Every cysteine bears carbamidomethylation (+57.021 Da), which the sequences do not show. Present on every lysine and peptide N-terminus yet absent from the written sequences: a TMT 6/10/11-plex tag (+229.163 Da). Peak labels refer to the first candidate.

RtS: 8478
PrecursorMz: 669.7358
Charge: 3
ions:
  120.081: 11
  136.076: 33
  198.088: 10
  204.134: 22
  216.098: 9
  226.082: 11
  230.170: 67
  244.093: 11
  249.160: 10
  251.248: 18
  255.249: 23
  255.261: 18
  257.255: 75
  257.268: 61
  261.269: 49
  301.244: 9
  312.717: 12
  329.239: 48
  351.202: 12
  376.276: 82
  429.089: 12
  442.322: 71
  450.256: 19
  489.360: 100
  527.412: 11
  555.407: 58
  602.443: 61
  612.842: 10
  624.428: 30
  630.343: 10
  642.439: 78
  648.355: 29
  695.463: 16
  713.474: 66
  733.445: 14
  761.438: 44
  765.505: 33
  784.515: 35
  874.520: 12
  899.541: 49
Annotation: 376.276: y1 | 489.360: y2 | 602.443: y3 | 765.505: y4 | 329.239: b1 | 442.322: b2 | 555.407: b3 | 642.439: b4 | 713.474: b5 | 784.515: b6 | 899.541: b7 | 624.428: b4-H2O | 695.463: b5-H2O | 301.244: a1 | 527.412: a3 | 198.088: internal NT-H2O | 216.098: internal NT | 244.093: internal DQ | 136.076: immonium Y | 230.170: intact tag
Suggested sequence: VLISAADQNTYILK - 99%
Modified residues: only the fixed ones | Formula: C86[13C]8H157N19[15N]2O26 | Mass error: +1.9 ppm | Cleavages seen: 11 of 13 | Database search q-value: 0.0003 | Taxon: Cyprinodon variegatus | Observed mass: 2006.186 Da | Stretches of unproven order: Q8-T10

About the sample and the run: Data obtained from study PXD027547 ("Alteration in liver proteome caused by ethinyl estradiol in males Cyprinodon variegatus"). Species of origin: Cyprinodon variegatus. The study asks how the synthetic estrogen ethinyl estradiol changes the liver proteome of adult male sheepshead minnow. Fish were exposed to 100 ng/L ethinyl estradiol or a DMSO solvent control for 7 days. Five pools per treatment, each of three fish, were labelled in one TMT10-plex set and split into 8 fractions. The sample: run type: fraction series; material: liver; sex: male; TMT mix: 5 ethinyl estradiol 100 ng/L pools and 5 solvent control (DMSO) pools; time: 7 days exposure. Digestion enzyme: trypsin. The instrument was LTQ Orbitrap Elite.